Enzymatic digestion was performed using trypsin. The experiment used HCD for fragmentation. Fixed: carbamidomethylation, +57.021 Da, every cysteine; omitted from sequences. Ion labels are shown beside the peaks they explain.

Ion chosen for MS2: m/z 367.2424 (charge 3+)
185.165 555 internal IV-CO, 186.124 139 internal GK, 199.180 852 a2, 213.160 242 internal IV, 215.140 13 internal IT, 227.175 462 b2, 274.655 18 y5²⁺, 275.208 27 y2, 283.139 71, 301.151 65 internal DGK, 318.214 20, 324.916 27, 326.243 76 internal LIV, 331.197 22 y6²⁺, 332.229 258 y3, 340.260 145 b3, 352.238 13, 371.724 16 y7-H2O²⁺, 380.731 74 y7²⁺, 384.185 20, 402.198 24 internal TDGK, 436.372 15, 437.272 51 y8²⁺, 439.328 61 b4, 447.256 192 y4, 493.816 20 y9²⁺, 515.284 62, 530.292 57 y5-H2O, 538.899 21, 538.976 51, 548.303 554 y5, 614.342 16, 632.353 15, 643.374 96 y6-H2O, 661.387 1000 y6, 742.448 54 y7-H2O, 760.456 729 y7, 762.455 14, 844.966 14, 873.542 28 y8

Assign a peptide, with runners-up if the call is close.
ILIVITDGKK - 0.99

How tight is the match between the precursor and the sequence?
Taking 367.2410 as the calculated m/z, the error equals +3.7 ppm.

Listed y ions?
y2, y3, y4, y5, y6, y7, y8 and y9.

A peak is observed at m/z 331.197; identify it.
Assignment for m/z 331.197: y6²⁺, i.e. the last 6 residues (ITDGKK), charge 2+.

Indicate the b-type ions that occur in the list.
b2, b3 and b4.